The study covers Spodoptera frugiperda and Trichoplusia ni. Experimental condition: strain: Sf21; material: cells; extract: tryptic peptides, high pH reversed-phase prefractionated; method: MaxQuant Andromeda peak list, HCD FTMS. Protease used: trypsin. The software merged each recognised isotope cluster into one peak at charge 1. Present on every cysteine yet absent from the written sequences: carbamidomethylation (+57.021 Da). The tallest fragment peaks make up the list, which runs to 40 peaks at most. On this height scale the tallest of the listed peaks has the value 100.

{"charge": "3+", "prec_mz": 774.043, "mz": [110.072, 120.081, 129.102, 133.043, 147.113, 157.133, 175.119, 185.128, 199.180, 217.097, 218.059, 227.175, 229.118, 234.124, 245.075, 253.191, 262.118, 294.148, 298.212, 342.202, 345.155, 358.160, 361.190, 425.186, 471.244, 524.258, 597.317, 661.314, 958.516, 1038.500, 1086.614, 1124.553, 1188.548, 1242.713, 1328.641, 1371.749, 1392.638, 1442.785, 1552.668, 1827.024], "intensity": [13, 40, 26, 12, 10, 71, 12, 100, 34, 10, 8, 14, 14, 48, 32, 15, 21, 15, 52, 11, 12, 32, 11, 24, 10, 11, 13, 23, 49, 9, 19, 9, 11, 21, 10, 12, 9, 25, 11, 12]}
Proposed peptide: ALLIDELCGFNDNALHVMM[+15.9949]K [0.95]
Mods: oxidation on M19 | Monoisotopic mass: 2319.1061 Da | Matched intensity: 78% | Neutral mass: 2319.107 Da | Order not shown by the fragments: A1-L2, I4-L7, G9-F10, N11-L15
Peak annotations: y1 +K (147.113), y2 +M[+15.9949] (294.148), y3 +M (425.186), y4 +V (524.258), y5 +H (661.314), y10 (1188.548), y12 +GF (1392.638), y13 +C (1552.668), b2 +AL (185.128), b3 +L (298.212), y1-H2O (129.102), y3-CH4SO (361.190), y5-CH4SO (597.317), y10-CH4SO (1124.553), y12-CH4SO (1328.641), a2 (157.133), internal LL-CO (199.180), internal CG (218.059), internal LL (227.175), internal ID (229.118), internal FN-CO (234.124), internal DE (245.075), internal FN (262.118), internal LID (342.202), internal IDE (358.160), internal LIDE (471.244), immonium H (110.072), immonium F (120.081), immonium C(cam) (133.043)